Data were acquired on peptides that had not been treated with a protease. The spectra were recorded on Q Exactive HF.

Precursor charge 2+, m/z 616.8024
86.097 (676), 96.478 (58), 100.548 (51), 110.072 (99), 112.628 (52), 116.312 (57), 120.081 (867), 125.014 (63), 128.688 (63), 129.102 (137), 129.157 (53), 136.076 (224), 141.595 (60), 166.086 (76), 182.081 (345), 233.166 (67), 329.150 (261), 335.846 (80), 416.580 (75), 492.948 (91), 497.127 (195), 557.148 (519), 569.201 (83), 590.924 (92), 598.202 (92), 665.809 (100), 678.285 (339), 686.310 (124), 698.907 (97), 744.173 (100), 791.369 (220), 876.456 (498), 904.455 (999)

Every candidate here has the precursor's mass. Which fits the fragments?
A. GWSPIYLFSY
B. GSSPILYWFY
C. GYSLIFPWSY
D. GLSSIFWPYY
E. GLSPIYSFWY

Candidate B. b and y ion matches: 1 for A, 5 for B, 1 for C, 1 for D and 1 for E.

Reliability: 0.90
Could also be: GRYGEDLLFY, probability 0.05
Fragment annotation, taking the likeliest candidate: y_1 (182.081), y_4 (678.285), y_5 (791.369), b_4 (329.150), b_8 (904.455), a_8 (876.456), imm(L/I) (86.097), imm(F) (120.081), imm(Y) (136.076)